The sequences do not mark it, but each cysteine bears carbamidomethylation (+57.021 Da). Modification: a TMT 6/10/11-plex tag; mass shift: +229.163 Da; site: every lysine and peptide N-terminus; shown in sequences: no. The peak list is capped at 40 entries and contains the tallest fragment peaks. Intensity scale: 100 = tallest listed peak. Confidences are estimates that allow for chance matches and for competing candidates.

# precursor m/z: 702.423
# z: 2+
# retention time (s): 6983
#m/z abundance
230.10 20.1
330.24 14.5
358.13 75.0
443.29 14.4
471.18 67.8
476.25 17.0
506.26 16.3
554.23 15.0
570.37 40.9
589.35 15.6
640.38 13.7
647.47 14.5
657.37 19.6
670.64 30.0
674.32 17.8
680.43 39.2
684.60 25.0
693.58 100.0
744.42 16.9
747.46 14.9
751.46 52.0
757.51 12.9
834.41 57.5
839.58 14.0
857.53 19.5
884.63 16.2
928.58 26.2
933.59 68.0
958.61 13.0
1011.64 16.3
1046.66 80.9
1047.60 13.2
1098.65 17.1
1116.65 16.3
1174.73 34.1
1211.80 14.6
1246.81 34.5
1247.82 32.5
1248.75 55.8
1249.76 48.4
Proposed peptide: QIVSSITASLR [99%]
Intensity explained: 58%
Backbone bonds with an ion: 8 of 10
Cleavage: one end was not made by the enzyme
Fragment assignments:
| m/z | ion |
|---|---|
| 330.24 | a_1 |
| 358.13 | b_1 |
| 443.29 | a_2 |
| 471.18 | b_2 |
| 570.37 | b_3 |
| 640.38 | b_4-NH3 |
| 657.37 | b_4 |
| 693.58 | precursor-H2O^2 |
| 744.42 | b_5 |
| 747.46 | y_7 |
| 834.41 | y_8 |
| 839.58 | b_6-H2O |
| 857.53 | b_6 |
| 933.59 | y_9 |
| 958.61 | b_7 |
| 1011.64 | b_8-H2O |
| 1046.66 | y_10 |
| 1047.60 | y_10 13C |
| 1098.65 | b_9-H2O |
| 1116.65 | b_9 |
| 1211.80 | b_10-H2O |

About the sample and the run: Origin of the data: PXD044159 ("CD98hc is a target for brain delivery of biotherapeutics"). The sample under study is from Homo sapiens. Digestion was done with trypsin. The instrument in this experiment was Orbitrap Fusion; ions were fragmented by CID. Fragment tolerance: 0.5 m/z.